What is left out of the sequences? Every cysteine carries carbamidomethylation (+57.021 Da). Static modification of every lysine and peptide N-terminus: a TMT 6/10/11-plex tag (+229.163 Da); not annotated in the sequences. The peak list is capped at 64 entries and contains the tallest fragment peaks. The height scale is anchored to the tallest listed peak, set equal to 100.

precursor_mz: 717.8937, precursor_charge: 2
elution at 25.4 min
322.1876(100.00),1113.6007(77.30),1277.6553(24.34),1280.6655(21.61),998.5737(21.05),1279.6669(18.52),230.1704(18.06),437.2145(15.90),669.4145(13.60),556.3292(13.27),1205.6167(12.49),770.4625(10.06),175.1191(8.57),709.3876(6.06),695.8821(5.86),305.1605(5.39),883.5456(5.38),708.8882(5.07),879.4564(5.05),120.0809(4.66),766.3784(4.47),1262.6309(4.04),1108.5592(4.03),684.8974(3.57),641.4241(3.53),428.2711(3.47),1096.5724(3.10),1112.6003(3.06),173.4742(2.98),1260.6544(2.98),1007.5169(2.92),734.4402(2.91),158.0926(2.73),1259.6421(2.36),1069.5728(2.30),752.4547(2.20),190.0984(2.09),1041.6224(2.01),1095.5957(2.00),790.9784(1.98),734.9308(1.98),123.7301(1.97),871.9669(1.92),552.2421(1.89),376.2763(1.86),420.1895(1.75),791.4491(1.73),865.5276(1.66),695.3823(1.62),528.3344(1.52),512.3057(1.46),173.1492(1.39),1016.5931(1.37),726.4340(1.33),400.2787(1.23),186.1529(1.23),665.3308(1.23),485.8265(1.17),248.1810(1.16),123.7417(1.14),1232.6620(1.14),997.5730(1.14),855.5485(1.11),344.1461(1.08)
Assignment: PTQITLDDFR [secure]
Chemical formula: C61[13C]4H104N15[15N]O20 | Monoisotopic mass: 1433.7717 Da | Precursor error: +0.8 ppm | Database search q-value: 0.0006 | Source protein: Flagellar associated protein (CHLRE_02g081050v5, A0A2K3E0J7) | Position in protein: 348-357 | Organism: Chlamydomonas reinhardtii | Precursor neutral mass: 1433.773 Da | Cleavage: one end was not made by the enzyme
Peak identities: 175.12 -> y1 | 322.19 -> y2 | 437.21 -> y3 | 552.24 -> y4 | 665.33 -> y5 | 766.38 -> y6 | 879.46 -> y7 | 1007.52 -> y8 | 1108.56 -> y9 | 428.27 -> b2 | 556.33 -> b3 | 669.41 -> b4 | 770.46 -> b5 | 883.55 -> b6 | 998.57 -> b7 | 1113.60 -> b8 | 158.09 -> y1-NH3 | 305.16 -> y2-NH3 | 420.19 -> y3-NH3 | 752.45 -> b5-H2O | 865.53 -> b6-H2O | 1095.60 -> b8-H2O | 1096.57 -> b8-NH3 | 400.28 -> a2 | 528.33 -> a3 | 855.55 -> a6 | 708.89 -> precursor-H2O^2 | 709.39 -> precursor-NH3^2 | 344.15 -> internal-LDD | 120.08 -> imm(F) | 230.17 -> intact tag

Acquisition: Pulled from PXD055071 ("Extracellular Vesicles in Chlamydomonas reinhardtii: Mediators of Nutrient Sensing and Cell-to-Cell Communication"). Organism(s): Chlamydomonas reinhardtii. Experimental condition: material: extracellular vesicles from culture medium. Proteins were subjected to digestion with trypsin. Data were collected with HCD fragmentation on Orbitrap Fusion.